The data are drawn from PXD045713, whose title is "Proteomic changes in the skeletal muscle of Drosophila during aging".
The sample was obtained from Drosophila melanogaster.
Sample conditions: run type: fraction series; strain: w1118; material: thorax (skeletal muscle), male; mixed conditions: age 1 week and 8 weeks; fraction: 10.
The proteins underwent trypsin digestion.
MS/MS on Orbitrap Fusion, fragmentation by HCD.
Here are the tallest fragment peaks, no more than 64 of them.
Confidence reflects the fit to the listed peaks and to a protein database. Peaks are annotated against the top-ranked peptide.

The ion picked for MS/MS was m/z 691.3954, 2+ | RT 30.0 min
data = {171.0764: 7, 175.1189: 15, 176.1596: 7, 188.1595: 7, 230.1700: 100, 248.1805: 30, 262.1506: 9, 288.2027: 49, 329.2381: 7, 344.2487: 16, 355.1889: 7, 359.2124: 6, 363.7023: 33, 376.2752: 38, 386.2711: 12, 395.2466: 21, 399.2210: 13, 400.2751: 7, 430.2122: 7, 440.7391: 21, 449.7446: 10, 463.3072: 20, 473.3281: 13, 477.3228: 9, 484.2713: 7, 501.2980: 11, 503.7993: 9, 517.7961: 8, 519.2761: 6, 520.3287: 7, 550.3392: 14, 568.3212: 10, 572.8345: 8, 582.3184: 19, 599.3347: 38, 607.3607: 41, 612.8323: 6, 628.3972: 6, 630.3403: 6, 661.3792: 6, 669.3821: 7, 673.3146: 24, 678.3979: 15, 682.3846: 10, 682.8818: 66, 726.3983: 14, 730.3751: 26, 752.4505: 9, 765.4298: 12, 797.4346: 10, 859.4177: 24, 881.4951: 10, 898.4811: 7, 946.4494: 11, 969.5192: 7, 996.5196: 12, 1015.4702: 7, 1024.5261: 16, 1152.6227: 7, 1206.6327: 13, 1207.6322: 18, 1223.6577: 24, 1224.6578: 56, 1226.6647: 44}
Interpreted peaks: y1 = 376.2752 | y2 = 477.3228 | y4 = 752.4505 | y5 = 881.4951 | y6 = 996.5196 | b1 = 386.2711 | b2 = 501.2980 | b3 = 630.3403 | b2-NH3 = 484.2713 | precursor-H2O^2 = 682.3846 | precursor-NH3^2 = 682.8818 | cleaved tag = 230.1700
Hits:
#1 (+229.16)-RDEFQTK(+229.16), probability 98%
Modified residues: a TMT 6/10/11-plex tag on the N-terminus and a TMT 6/10/11-plex tag on K7 | Molecular formula: C55[13C]8H102N14[15N]2O18 | Monoisotopic mass: 1380.7767 Da | Cleavages seen: 5 of 6 | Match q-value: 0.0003 | Observed mass: 1380.776 Da | Residues the ladder does not order: F4-Q5